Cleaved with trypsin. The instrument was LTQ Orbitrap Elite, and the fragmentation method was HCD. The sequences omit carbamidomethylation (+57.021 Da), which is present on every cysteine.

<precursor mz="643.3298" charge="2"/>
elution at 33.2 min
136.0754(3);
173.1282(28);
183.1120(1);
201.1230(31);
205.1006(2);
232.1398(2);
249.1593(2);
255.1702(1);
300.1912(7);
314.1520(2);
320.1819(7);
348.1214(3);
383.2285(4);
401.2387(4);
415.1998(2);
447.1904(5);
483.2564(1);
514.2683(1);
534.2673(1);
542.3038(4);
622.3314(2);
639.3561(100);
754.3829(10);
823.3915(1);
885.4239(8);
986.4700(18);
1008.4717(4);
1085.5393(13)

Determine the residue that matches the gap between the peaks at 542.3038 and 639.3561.
Measured gap 97.0523 versus residue mass 97.0528: a match to proline (P).

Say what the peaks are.
639.3561 → y6
201.1230 → b2
173.1282 → a2
986.4700 → y9
1085.5393 → y10
754.3829 → y7
885.4239 → y8
300.1912 → b3
320.1819 → y6++
447.1904 → int. VTMD
383.2285 → b4-H2O
401.2387 → b4
542.3038 → y5
348.1214 → int. TMD
622.3314 → y6-NH3
232.1398 → y2
514.2683 → b5-H2O
183.1120 → b2-H2O
534.2673 → y10-H2O++

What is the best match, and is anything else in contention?
TVVTMDPPNVGR
Probability correct: 0.99

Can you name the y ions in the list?
y2, y5, y6, y7, y8, y9 and y10.

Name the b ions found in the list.
b2, b3 and b4.

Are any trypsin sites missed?
Missed cleavages: none.